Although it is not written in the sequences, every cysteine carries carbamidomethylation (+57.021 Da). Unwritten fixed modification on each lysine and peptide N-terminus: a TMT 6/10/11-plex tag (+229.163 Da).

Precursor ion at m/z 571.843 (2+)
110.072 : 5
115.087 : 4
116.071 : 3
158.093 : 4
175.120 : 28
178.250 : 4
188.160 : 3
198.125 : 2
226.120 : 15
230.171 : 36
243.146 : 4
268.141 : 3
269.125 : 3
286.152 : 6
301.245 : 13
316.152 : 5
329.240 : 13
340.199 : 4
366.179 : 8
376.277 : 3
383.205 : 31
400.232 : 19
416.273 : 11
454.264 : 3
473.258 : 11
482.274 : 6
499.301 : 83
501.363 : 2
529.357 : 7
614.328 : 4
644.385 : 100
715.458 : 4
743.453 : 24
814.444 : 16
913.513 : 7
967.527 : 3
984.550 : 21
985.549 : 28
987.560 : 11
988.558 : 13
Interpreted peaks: 158.093 -> y1-NH3, 175.120 -> y1, 198.125 -> internal-PQ-CO, 226.120 -> internal-PQ, 230.171 -> whole tag, 286.152 -> y2-NH3, 301.245 -> a1, 316.152 -> internal-SLD, 329.240 -> b1, 383.205 -> y3-NH3, 400.232 -> y3, 416.273 -> b2, 482.274 -> y4-NH3, 499.301 -> y4, 501.363 -> a3, 529.357 -> b3, 614.328 -> y5, 644.385 -> b4, 715.458 -> a5, 743.453 -> b5, 814.444 -> y7
Interpretation: VSLDVPQR - almost certain, 99%
Mods: only the fixed ones | Molecular formula: C47[13C]4H88N13[15N]O15 | Calculated mass: 1141.6658 Da | Share of listed intensity explained: 75%

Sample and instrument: The sample comes from Desulfitobacterium hafniense DCB-2. The sample: strain: DCB-2; material: cells; extract: OFF-Gel peptide fraction; fraction: 04. The proteins were cleaved with trypsin. Mass spectrometer: Orbitrap Fusion Lumos. Fragmentation method: HCD.